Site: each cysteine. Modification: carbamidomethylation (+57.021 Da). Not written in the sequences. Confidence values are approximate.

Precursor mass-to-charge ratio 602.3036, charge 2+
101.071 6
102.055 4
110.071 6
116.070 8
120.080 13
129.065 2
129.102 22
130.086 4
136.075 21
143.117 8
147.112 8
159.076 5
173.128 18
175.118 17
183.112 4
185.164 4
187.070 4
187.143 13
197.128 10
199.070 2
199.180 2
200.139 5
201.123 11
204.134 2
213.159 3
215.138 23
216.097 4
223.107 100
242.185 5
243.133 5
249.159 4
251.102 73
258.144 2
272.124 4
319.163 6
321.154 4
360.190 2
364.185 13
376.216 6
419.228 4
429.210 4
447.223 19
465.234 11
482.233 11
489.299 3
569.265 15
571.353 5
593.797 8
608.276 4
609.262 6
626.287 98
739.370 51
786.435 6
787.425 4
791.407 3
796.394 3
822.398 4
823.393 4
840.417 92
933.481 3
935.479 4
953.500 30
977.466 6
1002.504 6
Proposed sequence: SYITLGSGSYR
Match confidence: 0.99
PTMs: none
Error: -0.4 ppm
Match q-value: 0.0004
Precursor neutral mass: 1202.593 Da
Marked peaks:
101.071 6 ?
102.055 4 ?
110.071 6 ?
116.070 8 ?
120.080 13 ?
129.065 2 ?
129.102 22 ?
130.086 4 ?
136.075 21 imm Y
143.117 8 ?
147.112 8 ?
159.076 5 ?
173.128 18 ?
175.118 17 y1
183.112 4 ?
185.164 4 ?
187.070 4 ?
187.143 13 IT-CO internal
197.128 10 IT-H2O internal
199.070 2 ?
199.180 2 ?
200.139 5 ?
201.123 11 ?
204.134 2 ?
213.159 3 ?
215.138 23 IT internal
216.097 4 ?
223.107 100 a2
242.185 5 ?
243.133 5 ?
249.159 4 ?
251.102 73 b2
258.144 2 LGS internal
272.124 4 ?
319.163 6 ?
321.154 4 y2-NH3
360.190 2 ?
364.185 13 b3
376.216 6 ?
419.228 4 ?
429.210 4 ?
447.223 19 b4-H2O
465.234 11 b4
482.233 11 y4
489.299 3 ?
569.265 15 y5
571.353 5 ?
593.797 8 ?
608.276 4 y6-H2O
609.262 6 y6-NH3
626.287 98 y6
739.370 51 y7
786.435 6 ?
787.425 4 ?
791.407 3 ?
796.394 3 ?
822.398 4 ?
823.393 4 y8-NH3
840.417 92 y8
933.481 3 ?
935.479 4 ?
953.500 30 y9
977.466 6 ?
1002.504 6 ?

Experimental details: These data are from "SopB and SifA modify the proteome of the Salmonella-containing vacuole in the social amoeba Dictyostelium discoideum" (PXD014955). Species in the dataset: Dictyostelium discoideum and Salmonella enterica subsp. enterica serovar Typhimurium str. 14028S. Sample details: fraction: gel slice 3. Proteolysis: trypsin. Instrument: Q Exactive; fragmentation: HCD.